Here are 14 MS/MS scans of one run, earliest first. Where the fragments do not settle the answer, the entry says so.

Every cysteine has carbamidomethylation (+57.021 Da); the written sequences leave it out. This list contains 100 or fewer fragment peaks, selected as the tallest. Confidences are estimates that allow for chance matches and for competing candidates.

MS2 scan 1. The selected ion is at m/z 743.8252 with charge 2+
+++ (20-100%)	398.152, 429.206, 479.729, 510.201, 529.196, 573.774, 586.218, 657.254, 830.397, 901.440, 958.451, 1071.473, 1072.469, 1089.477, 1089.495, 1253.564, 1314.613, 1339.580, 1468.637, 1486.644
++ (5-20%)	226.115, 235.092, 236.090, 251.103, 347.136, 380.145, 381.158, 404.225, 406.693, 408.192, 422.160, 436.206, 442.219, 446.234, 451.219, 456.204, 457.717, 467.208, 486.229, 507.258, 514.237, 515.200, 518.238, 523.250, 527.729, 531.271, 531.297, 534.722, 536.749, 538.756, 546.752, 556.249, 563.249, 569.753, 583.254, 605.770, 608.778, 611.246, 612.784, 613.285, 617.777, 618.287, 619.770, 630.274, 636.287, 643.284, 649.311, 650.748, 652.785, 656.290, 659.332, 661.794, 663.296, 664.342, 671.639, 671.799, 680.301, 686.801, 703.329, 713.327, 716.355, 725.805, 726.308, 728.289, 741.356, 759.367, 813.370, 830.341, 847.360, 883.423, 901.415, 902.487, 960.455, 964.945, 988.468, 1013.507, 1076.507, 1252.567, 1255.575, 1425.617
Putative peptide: NKGEQTTAAGMYSE
Certainty: 0.99
Modifications: none; Theoretical neutral mass: 1485.6406 Da; Cleavages seen: 9 of 13; Organism: Caulobacter vibrioides
Explained peaks: b11 1089.495, precursor 1486.644, y6 657.254, b9 901.440, b10 958.451, b10^2 479.729, b8 830.397, b4 429.206, y3 398.152, b11-NH3 1072.469, b13 1339.580, b11-H2O 1071.473, y4 529.196, b12+i 1253.564, y5 586.218, b7 759.367, y7 728.289, b12 1252.567, b12-H2O^2 617.777, int(YS) 251.103, b11-NH3^2 536.749, y13^2 686.801, b9-H2O 883.423, b8-H2O^2 406.693, b9-H2O^2 442.219, y2 235.092, b7-H2O 741.356, b13-NH3^2 661.794, b2-NH3 226.115, y3-H2O 380.145, b8-NH3 813.370, b9^2 451.219

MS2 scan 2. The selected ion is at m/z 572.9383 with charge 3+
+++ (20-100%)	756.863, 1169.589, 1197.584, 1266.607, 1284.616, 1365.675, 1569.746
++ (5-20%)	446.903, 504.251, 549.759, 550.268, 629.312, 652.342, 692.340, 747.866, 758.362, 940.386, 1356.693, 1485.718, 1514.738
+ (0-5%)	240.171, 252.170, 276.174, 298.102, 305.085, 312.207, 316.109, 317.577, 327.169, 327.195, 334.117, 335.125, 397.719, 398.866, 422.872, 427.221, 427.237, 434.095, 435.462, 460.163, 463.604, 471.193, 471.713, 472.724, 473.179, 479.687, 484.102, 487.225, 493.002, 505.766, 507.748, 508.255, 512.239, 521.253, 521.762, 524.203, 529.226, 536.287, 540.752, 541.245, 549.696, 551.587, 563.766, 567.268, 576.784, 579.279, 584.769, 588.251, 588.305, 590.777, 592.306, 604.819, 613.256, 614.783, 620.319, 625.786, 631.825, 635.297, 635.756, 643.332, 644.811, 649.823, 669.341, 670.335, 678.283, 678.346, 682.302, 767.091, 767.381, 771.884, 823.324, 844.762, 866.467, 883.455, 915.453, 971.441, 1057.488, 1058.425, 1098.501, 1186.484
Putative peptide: KVVQMAHSCGVSVEGE
Certainty: 0.90
Modifications: only the fixed ones; Theoretical neutral mass: 1715.7971 Da; Cleavages seen: 8 of 15; Organism: Caulobacter vibrioides
Explained peaks: b12 1284.616, b12-H2O 1266.607, b11 1197.584, b13-H2O 1365.675, a11 1169.589, b14^2 756.863, b15 1569.746, b10^2 549.759, b13^2 692.340, b14-H2O^2 747.866, y3-H2O 316.109, b10 1098.501, b10-NH3^2 541.245, b9-H2O^2 512.239, b9^2 521.253, precursor-NH3^3 567.268, b10-H2O^2 540.752, b11-NH3^2 590.777, b7^2 397.719

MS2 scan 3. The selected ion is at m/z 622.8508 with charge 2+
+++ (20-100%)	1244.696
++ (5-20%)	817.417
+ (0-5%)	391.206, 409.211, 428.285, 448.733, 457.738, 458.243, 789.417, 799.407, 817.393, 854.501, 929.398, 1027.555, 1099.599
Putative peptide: FSRPVTEPLAK
Certainty: 0.90
Modifications: none; Theoretical neutral mass: 1243.6925 Da; Cleavages seen: 4 of 10; Organism: Caulobacter vibrioides
Explained peaks: precursor 1244.696, b7 817.417, b3 391.206, y4 428.285, y8 854.501, b9 1027.555, b8-H2O^2 448.733, b8^2 457.738, b7^2 409.211, b7-H2O 799.407

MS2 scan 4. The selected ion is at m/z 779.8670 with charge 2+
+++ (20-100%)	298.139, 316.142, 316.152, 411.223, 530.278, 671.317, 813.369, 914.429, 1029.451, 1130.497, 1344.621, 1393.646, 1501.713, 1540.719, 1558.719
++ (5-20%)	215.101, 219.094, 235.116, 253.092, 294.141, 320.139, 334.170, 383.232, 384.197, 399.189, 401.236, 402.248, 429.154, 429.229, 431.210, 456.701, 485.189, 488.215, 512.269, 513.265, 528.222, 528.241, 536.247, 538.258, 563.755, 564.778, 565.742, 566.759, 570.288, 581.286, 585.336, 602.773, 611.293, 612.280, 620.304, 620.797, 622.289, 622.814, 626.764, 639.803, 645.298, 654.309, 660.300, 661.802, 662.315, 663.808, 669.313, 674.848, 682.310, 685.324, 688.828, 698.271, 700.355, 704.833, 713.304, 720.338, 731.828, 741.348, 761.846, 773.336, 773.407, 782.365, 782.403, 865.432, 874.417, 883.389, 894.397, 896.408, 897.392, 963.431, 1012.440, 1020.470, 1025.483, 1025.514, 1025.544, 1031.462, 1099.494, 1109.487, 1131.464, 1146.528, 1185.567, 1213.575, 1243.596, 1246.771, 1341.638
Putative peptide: VDTLTDTQDHLTAE
Certainty: 0.99
Modifications: none; Theoretical neutral mass: 1557.7158 Da; Cleavages seen: 11 of 13; Organism: Caulobacter vibrioides
Explained peaks: y10 1130.497, precursor 1558.719, y12 1344.621, b13-H2O 1393.646, b4-H2O 411.223, b5 530.278, y9 1029.451, y8 914.429, b3-H2O 298.139, b3 316.152, y7 813.369, b4 429.229, b2 215.101, y6 685.324, y11^2 622.289, b8 874.417, y5 570.288, y11 1243.596, int(DH) 253.092, y8-NH3 897.392, b5-H2O 512.269, b12-NH3^2 662.315, b10-NH3 1109.487, b11^2 620.304, b12-H2O^2 661.802, y10^2 565.742, b6 645.298, y9-NH3 1012.440, y2 219.094, int(DTLT) 431.210, y8-H2O 896.408, b11-H2O^2 611.293, b10^2 563.755, y12-H2O^2 663.808

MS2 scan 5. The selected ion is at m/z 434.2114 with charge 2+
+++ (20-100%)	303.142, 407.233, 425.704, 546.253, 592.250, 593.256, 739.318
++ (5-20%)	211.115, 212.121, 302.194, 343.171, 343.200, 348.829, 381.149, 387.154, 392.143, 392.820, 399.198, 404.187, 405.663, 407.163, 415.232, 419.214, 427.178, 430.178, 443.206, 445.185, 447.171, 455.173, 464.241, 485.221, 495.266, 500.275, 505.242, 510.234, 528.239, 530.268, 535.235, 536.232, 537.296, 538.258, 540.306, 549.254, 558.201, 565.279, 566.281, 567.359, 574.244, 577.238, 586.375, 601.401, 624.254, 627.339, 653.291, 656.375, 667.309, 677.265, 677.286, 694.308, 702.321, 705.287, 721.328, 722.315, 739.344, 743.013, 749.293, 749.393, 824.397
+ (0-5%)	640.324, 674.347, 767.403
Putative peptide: KFGMTHF
Certainty: 0.95
Modifications: none; Theoretical neutral mass: 866.4109 Da; Cleavages seen: 6 of 6; Organism: Caulobacter vibrioides
Explained peaks: y2 303.142, y6 739.318, y5 592.250, precursor-NH3^2 425.704, y5-H2O 574.244, b6 702.321, y4 535.235, b5 565.279, b4 464.241, y3 404.187

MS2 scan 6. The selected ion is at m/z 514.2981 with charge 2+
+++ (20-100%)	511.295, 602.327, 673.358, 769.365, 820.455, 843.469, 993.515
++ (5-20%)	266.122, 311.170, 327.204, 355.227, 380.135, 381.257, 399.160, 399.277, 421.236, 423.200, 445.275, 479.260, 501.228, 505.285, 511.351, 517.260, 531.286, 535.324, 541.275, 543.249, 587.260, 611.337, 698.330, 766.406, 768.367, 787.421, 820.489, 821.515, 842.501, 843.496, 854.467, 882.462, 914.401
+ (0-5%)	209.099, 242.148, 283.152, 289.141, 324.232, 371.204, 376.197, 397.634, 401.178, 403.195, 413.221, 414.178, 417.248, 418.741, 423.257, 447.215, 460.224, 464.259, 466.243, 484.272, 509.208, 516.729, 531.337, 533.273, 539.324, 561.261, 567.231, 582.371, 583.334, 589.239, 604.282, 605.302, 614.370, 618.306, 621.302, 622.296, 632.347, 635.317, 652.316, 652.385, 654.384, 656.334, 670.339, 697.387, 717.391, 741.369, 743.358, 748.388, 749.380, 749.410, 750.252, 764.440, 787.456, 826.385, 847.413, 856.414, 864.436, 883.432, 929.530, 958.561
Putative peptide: AIGIAANRLE
Certainty: 0.99
Modifications: none; Theoretical neutral mass: 1026.5822 Da; Cleavages seen: 6 of 9; Organism: Caulobacter vibrioides
Explained peaks: y8 843.469, y6 673.358, y5 602.327, y4 531.286, precursor-H2O^2 505.285, y6-NH3 656.334, y3 417.248, b3 242.148

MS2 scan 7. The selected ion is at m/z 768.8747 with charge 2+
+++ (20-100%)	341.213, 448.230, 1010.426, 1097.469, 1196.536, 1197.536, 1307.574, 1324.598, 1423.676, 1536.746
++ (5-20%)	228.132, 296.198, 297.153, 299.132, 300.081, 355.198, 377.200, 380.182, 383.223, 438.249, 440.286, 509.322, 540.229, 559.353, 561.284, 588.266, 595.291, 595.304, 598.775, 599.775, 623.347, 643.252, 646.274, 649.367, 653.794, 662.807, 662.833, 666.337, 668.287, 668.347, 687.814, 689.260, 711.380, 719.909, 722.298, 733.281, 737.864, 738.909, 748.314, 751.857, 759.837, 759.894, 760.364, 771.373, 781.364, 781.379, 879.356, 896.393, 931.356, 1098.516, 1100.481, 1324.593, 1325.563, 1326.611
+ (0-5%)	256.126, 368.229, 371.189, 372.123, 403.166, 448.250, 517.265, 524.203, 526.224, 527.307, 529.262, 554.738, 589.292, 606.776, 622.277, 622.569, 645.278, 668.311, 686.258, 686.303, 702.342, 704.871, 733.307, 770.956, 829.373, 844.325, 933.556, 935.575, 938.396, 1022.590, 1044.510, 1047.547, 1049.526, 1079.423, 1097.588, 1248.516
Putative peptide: IVQVSNDDAFAMAR
Certainty: 0.99
Modifications: none; Theoretical neutral mass: 1535.7402 Da; Cleavages seen: 11 of 13; Organism: Caulobacter vibrioides
Explained peaks: y10 1097.469, b3 341.213, y12-NH3 1307.574, y9 1010.426, y13 1423.676, precursor 1536.746, y11 1196.536, y4 448.230, y12^2 662.807, y12-H2O^2 653.794, y6 666.337, y5 595.304, y8 896.393, b4 440.286, precursor-NH3^2 760.364, int(VQ) 228.132, y7 781.364, y3 377.200, y12 1324.593, y10-H2O^2 540.229, y11^2 598.775, y8-NH3 879.356, b6-H2O 623.347

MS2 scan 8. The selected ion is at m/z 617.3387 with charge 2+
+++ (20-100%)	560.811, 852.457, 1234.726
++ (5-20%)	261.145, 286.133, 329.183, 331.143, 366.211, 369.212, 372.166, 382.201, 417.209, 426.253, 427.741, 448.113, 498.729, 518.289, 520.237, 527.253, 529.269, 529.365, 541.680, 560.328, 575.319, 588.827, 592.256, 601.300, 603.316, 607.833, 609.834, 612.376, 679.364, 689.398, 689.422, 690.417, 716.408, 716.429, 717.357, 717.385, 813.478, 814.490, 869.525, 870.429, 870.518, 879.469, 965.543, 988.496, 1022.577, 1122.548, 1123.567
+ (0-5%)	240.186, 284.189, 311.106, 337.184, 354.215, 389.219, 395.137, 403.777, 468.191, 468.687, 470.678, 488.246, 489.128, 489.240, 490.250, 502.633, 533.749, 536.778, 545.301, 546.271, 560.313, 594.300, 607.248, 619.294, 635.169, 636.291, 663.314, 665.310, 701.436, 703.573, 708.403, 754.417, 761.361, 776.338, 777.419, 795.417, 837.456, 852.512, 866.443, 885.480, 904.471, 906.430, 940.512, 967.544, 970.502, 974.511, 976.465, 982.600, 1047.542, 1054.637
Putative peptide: GGPGLYCAVIVK
Certainty: 0.90
Modifications: only the fixed ones; Theoretical neutral mass: 1232.6587 Da; Cleavages seen: 9 of 11; Organism: Caulobacter vibrioides
Explained peaks: y7 852.457, y5 529.365, y8 965.543, y9 1022.577, b5 382.201, y6 689.398, y11^2 588.827, b10 988.496, b6-H2O 527.253, a5 354.215, b8 776.338, y10^2 560.313

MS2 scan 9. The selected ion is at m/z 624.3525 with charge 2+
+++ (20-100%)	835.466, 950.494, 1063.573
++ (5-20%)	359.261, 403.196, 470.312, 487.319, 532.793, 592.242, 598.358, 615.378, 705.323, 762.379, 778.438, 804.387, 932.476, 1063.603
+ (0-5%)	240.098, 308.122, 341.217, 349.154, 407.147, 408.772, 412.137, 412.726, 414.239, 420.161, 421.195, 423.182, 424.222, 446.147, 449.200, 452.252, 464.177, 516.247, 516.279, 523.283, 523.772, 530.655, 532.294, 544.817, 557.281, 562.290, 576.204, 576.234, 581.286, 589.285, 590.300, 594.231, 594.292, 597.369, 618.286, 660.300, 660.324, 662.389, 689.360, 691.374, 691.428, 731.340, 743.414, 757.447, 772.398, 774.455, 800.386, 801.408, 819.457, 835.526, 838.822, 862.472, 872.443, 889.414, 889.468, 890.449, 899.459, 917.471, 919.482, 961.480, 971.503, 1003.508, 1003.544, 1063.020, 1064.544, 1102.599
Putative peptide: AIIDGYQQLVK
Certainty: 0.99
Modifications: none; Theoretical neutral mass: 1246.6921 Da; Cleavages seen: 7 of 10; Organism: Caulobacter vibrioides
Explained peaks: y8 950.494, y9 1063.573, y7 835.466, y5-NH3 598.358, y4 487.319, y5 615.378, y6 778.438, y3 359.261, y8-H2O 932.476, y9-H2O^2 523.283, int(DGYQ) 464.177, y9-NH3^2 523.772, int(QLV) 341.217, y9^2 532.294, b5-H2O 452.252, int(IDGY) 449.200

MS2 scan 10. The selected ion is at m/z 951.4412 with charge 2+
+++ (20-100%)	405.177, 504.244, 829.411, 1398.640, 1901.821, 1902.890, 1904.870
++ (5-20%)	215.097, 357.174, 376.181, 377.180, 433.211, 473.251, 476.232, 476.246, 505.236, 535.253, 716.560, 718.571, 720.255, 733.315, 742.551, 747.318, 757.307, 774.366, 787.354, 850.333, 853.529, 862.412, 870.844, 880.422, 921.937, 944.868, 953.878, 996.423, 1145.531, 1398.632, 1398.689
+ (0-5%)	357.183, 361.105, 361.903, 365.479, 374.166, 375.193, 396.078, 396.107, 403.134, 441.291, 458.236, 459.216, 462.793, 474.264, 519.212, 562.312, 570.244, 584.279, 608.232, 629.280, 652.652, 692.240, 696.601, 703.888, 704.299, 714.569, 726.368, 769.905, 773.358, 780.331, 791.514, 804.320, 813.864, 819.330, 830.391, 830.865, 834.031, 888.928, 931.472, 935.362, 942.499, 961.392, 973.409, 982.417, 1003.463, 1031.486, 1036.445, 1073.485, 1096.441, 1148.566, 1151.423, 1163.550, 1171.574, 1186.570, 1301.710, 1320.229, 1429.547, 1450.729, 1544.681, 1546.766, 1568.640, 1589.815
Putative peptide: AAVDFPDEDLPEEVAER
Certainty: 0.99
Modifications: none; Theoretical neutral mass: 1900.8691 Da; Cleavages seen: 9 of 16; Organism: Caulobacter vibrioides
Explained peaks: y12 1398.640, b5 504.244, y7 829.411, b4 357.174, int(AVDF) 433.211, y15^2 880.422, int(PDEDL) 570.244, y14^2 830.865, y3-H2O 357.183, y13^2 773.358, y3 375.193, y8 942.499, y10 1186.570, b10 1073.485, y4 474.264

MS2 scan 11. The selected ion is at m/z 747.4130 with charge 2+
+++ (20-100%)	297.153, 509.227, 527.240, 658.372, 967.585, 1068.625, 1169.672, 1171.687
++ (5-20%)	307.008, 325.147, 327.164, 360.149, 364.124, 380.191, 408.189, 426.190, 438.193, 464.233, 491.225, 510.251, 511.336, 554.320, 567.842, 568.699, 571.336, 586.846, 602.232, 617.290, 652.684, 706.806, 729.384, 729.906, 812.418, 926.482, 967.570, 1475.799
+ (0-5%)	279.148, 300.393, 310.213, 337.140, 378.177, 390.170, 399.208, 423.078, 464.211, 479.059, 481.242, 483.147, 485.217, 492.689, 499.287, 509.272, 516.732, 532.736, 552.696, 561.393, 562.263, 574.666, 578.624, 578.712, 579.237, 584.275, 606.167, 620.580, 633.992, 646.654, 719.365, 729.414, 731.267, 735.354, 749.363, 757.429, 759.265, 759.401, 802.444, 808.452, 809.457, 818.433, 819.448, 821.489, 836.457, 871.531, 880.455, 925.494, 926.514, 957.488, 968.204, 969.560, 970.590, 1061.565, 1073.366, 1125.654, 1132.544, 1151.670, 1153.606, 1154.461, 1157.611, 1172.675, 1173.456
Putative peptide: AN(-17.03)GVTTPLVSIDPVK
Certainty: 0.35
Lower-ranked matches: none of these (confidence 0.65)
Explained peaks: y9 967.585, a4 297.153, y10 1068.625, y11 1169.672, b6-H2O 509.227, y6 658.372, b6 527.240, b4 325.147, y5 571.336, b5-H2O 408.189, b5 426.190, y5-NH3 554.320, int(PLV) 310.213, b9-H2O 818.433, a9 808.452, y7 757.429, b9 836.457, y11-H2O 1151.670, b8-H2O 719.365

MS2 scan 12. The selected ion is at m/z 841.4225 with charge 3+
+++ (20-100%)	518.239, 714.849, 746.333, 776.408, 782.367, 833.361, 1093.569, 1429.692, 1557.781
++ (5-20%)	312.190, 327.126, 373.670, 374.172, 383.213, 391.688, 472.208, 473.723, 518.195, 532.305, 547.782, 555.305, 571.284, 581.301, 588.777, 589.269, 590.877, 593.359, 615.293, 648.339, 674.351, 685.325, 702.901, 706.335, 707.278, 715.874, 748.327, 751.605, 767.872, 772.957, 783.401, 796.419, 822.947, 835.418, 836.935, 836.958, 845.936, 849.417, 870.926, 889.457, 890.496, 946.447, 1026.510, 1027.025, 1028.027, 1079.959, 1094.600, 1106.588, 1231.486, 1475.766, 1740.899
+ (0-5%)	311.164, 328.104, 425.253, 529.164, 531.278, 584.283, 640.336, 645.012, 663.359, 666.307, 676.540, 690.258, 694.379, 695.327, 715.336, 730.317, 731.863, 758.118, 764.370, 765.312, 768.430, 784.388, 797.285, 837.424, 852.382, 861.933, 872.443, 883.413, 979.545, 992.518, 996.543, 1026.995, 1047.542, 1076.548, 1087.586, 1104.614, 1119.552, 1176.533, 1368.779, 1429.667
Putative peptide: AQSNAPNVPLTPGVQ(+0.98)TISPMPMDR
Certainty: 0.75
Lower-ranked matches: AQSNAPNVPLTPGVQTISPMPMDR at M+1 (confidence 0.10)
Organism: Caulobacter vibrioides
Explained peaks, assuming the first: y7 833.361, b8 782.367, y6 746.333, y13 1429.692, b11 1093.569, y4 518.239, y16 1740.899, y8 946.447, y16^2 870.926, b5 472.208, precursor-H2O^3 835.418, y6^2 373.670, b15 1475.766, int(PLT) 312.190, y8^2 473.723, y10^2 588.777, y13-H2O^2 706.335, b8-H2O 764.370, y16-H2O^2 861.933, y13^2 715.336, b10 992.518, y10 1176.533, b11-NH3 1076.548

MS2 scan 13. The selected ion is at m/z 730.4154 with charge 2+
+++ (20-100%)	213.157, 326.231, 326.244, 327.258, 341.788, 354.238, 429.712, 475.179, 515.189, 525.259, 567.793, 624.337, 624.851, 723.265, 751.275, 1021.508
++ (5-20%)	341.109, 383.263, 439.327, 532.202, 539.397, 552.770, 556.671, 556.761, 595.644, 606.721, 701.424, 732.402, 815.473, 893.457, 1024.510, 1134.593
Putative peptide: LVLIGANQDTLFR
Certainty: 0.75
Lower-ranked matches: none of these (confidence 0.25)
Explained peaks: y9 1021.508, b2 213.157, y11^2 624.337, b3 326.244, y10^2 567.793, y10 1134.593, y7 893.457, int(VLIG) 383.263, b4 439.327

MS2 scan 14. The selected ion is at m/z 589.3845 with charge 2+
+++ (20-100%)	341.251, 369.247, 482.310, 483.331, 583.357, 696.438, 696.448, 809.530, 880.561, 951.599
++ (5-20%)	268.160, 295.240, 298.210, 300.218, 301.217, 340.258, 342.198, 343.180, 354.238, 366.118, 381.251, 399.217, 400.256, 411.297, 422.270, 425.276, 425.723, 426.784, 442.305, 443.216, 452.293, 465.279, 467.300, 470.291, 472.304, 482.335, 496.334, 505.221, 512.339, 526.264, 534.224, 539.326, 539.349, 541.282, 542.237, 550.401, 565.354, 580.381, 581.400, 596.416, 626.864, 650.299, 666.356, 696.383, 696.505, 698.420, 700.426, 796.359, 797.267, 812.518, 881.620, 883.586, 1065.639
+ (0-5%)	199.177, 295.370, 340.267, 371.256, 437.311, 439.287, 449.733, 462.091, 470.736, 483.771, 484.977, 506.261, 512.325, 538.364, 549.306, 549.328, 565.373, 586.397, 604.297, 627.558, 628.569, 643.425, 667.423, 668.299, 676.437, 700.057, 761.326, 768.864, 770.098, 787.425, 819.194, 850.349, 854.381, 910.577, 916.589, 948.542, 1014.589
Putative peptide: ILAALLTPPLR
Certainty: 0.99
Modifications: none; Theoretical neutral mass: 1176.7594 Da; Cleavages seen: 6 of 10; Organism: Caulobacter vibrioides
Explained peaks: y4 482.310, y9 951.599, y5 583.357, y8 880.561, y6 696.438, y7 809.530, b4 369.247, b3 298.210, y4-NH3 465.279, b5 482.335, y9-H2O^2 467.300, y5-H2O 565.354, precursor-H2O^2 580.381, int(LLTP) 425.276, a2 199.177

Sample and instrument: Derived from Caulobacter vibrioides NA1000. Caulobacter vibrioides strains with mutated or truncated PcoB (outer membrane copper transporter) and PcoA were compared by proteomics of periplasmic/outer membrane fractions. The study asks how the PcoB N-terminal domain affects PcoA and PcoB abundance and stability. Conditions of this sample: strain: NA1000; medium: PYE. Proteolysis was carried out with trypsin. Source instrument: timsTOF Pro.